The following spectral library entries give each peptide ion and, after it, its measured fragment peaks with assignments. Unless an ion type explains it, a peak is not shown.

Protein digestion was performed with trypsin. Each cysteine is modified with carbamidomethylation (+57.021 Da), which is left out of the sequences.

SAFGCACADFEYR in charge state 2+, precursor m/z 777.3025
<pre>
159.081, 31 (b2)
321.163, 24 (y2-NH3)
334.140, 31 (int(ADF))
338.190, 46 (y2)
614.282, 100 (y4)
729.303, 31 (y5)
800.376, 39 (y6)
960.378, 67 (y7)
1031.416, 39 (y8)
1191.412, 48 (y9)
1248.472, 55 (y10)
</pre>
Reliability: 0.99

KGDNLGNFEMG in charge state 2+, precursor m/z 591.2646
<pre>
102.058, 26 (imm E)
104.053, 36 (imm M)
120.084, 100 (imm F)
172.072, 20 (int(GN))
207.082, 40 (y2)
277.125, 23 (int(FE))
283.150, 21 (b3-H2O)
301.156, 20 (b3)
398.176, 26 (b4-NH3)
415.199, 36 (b4)
500.284, 37 (a5)
528.268, 33 (b5)
568.277, 25 (b6-NH3)
585.294, 36 (b6)
682.316, 33 (b7-NH3)
699.353, 41 (b7)
828.404, 13 (b8-H2O)
829.377, 26 (b8-NH3)
846.420, 23 (b8)
947.464, 17 (a9)
958.420, 23 (b9-NH3)
975.445, 40 (b9)
</pre>
Reliability: 0.99